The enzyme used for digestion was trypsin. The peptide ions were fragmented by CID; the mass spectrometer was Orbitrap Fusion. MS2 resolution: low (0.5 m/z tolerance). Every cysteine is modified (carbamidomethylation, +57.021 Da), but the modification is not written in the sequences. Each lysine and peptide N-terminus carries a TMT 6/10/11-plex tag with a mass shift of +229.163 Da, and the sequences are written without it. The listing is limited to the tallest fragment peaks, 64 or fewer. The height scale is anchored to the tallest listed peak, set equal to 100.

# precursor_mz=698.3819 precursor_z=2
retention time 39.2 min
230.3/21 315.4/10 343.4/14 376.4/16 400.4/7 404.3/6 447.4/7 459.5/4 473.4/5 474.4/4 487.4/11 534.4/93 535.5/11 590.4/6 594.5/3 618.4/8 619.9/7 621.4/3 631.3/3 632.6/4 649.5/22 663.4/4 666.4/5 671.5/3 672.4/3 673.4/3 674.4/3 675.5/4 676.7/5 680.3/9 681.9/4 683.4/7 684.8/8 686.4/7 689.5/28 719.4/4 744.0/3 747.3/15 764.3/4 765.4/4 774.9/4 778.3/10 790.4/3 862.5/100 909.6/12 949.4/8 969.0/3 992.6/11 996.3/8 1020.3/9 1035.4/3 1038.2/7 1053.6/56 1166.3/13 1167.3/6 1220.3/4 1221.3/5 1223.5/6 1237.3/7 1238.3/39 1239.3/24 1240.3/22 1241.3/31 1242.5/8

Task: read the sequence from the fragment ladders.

Precursor at m/z 698.3819 and 2+, hence neutral mass 1394.749 Da.

Here is the y series, read from the C-terminus and starting from water plus a proton (19.018):
y1 376.4: +357.4 = K(+229.16)
y2 447.4: +71.0 = A
y3 534.4: +87.0 = S
y4 649.5: +115.1 = D
y6 909.6: +260.1 = perhaps E + M, or F + L/I, or L/I + M(+15.99), or P + Y (order unknown)
y8 1053.6: +144.0 = perhaps G + S (order unknown)
Whole peptide (MH+) minus the last y ion: 342.2 = L/I with the terminal +229.16

b ions, from the N-terminus, starting at a proton (1.007):
b1 343.4: +342.4 = L/I with the terminal +229.16
b2 400.4: +57.0 = G
b3 487.4: +87.0 = S
b4 618.4: +131.0 = M
b6 862.5: +244.1 = perhaps D + E, or F + P, or L/I + M, or M(+15.99) + P (order unknown)
b7 949.4: +86.9 = S
Gap from the last b ion to MH+ - H2O: 428.3 = perhaps A + K(+229.16) (order unknown)

From b 618.4, y 649.5 and the neutral mass: 128.9 = E

Calculated mass 1394.748 Da; matched peptide IGSMEDSAK. Caveat: nothing in these steps tells L from I.

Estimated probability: 99%
Fragment matches: 315.4 -> a1 | 343.4 -> b1 | 376.4 -> y1 | 400.4 -> b2 | 447.4 -> y2 | 459.5 -> a3 | 487.4 -> b3 | 534.4 -> y3 | 535.5 -> y3 13C | 590.4 -> a4 | 618.4 -> b4 | 649.5 -> y4 | 689.5 -> precursor-H2O^2+ | 862.5 -> b6 | 909.6 -> y6 | 949.4 -> b7 | 1053.6 -> y8